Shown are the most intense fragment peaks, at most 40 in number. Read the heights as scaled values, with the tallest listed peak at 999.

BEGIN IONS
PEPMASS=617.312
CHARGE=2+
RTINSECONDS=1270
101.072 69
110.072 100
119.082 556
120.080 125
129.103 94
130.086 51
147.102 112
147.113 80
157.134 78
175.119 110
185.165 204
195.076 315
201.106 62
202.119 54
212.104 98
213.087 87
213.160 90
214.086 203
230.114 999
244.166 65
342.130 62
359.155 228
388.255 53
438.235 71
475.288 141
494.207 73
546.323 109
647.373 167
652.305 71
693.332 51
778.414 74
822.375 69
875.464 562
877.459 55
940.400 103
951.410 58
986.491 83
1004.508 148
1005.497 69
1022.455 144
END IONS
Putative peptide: TQEPMTASQLK (99%)
Mods: none
Elemental formula: C51H88N14O19S
Calculated mass: 1232.6071 Da
Explained intensity: 54%
From protein: DC-UbP/UBTD2 N-terminal domain-containing protein (CHLRE_12g538950v5, A0A2K3D5C8)
Position in protein: 39-49
Neutral mass: 1232.609 Da
Residues whose order the peaks leave open: T1-Q2, Q9-L10
Ions assigned: 101.07 imm(Q); 129.10 y1-H2O; 130.09 y1-NH3; 147.11 y1; 202.12 a2; 212.10 b2-H2O; 213.09 b2-NH3; 230.11 b2; 342.13 b3-NH3; 359.16 b3; 388.26 y3; 438.24 y8++; 475.29 y4; 546.32 y5; 647.37 y6; 778.41 y7; 875.46 y8; 986.49 y9-H2O; 1004.51 y9

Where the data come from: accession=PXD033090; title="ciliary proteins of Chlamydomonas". Sample species: Chlamydomonas reinhardtii. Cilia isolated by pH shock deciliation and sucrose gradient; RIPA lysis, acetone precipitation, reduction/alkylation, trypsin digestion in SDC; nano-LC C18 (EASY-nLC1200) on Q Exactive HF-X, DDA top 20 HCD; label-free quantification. Digestion: trypsin. Fragmentation | HCD.